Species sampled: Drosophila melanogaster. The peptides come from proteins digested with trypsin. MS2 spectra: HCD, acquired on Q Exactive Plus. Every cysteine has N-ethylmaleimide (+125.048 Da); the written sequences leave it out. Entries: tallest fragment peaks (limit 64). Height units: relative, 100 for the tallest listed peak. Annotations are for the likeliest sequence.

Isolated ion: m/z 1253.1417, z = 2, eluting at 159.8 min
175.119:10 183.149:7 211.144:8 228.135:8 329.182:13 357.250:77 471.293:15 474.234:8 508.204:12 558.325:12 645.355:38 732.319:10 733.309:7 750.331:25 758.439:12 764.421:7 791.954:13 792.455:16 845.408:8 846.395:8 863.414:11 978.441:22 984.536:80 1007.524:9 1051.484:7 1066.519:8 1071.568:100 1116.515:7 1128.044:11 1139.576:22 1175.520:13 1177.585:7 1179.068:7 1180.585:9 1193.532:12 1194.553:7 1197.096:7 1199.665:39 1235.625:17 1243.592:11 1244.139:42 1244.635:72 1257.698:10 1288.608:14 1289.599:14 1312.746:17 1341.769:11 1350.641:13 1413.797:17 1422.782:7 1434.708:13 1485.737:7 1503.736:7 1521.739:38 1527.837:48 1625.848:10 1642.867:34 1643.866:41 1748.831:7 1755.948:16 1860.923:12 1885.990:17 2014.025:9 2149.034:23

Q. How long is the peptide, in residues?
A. 22 amino acid residues.

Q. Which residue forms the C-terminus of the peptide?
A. K, lysine.

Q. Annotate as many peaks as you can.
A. y3 +PIK (357.250) | y4 +N (471.293) | y5 +S (558.325) | y6 +S (645.355) | y7 +I (758.439) | y9 +PE (984.536) | y10 +S (1071.568) | y11 +K (1199.665) | y12 +L (1312.746) | y13 +T (1413.797) | y14 +N (1527.837) | y14++ (764.421) | y15 +D (1642.867) | y16 +I (1755.948) | y18 +EE (2014.025) | y18++ (1007.524) | y20++ +TY (1139.576) | b2 +IN (228.135) | b3 +T (329.182) | b6 +YEE (750.331) | b7 +I (863.414) | b8 +D (978.441) | b10 +NT (1193.532) | b12 +LK (1434.708) | b13 +S (1521.739) | b16 +PEI (1860.923) | b19 +SSN (2149.034) | y15-NH3 (1625.848) | b4-H2O (474.234) | b6-H2O (732.319) | b6-NH3 (733.309) | b7-H2O (845.408) | b7-NH3 (846.395) | b10-H2O (1175.520) | b11-H2O (1288.608) | b11-NH3 (1289.599) | b13-H2O (1503.736) | precursor-H2O++ (1244.139) | precursor-NH3++ (1244.635) | internal PI-CO (183.149) | internal PI (211.144) | internal NTYE (508.204) | y15 isotope (1643.866)

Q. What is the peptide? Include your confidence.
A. INTYEEIDNTLKSPEISSNPIK
Estimated confidence: high, 99%